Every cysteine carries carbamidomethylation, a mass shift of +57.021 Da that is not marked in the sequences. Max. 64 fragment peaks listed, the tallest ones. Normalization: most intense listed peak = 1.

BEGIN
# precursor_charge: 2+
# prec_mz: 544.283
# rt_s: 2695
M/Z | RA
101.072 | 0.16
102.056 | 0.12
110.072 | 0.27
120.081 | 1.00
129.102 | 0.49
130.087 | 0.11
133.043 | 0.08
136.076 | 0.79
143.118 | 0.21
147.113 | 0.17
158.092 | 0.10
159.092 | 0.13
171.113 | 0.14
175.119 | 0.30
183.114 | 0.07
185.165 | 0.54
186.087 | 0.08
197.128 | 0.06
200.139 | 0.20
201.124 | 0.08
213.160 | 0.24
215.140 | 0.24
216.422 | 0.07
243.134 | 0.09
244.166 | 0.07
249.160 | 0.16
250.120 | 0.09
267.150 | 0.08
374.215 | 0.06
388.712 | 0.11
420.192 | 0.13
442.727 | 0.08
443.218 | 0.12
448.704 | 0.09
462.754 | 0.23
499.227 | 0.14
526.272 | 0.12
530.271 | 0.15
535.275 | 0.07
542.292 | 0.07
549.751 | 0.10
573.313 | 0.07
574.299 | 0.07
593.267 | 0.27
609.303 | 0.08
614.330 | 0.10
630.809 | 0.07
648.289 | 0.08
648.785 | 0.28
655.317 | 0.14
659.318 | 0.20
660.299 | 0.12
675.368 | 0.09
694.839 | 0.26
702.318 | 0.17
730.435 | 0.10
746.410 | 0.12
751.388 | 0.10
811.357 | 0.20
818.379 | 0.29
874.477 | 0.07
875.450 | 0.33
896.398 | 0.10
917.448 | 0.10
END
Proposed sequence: GLVYEDVHR (99%)
PTMs: none
Formula: C48H74N14O15
Matched intensity: 24%
Backbone bonds with an ion: 5 of 8
Organism: Mus musculus
Residues whose order the peaks leave open: G1-L2, D6-H8
Peak identities: {"imm. E": 102.056, "imm. H": 110.072, "imm. Y": 136.076, "a2": 143.118, "y1-NH3": 158.092, "b2": 171.113, "y1": 175.119, "y4": 526.272, "prec-H2O++": 535.275, "y5": 655.317, "y6": 818.379, "y7": 917.448}

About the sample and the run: In terms of species, the sample is from Mus musculus. Experimental condition: genotype: wild type; health: healthy. The digestion used trypsin. MS/MS on Q Exactive HF-X, fragmentation by HCD.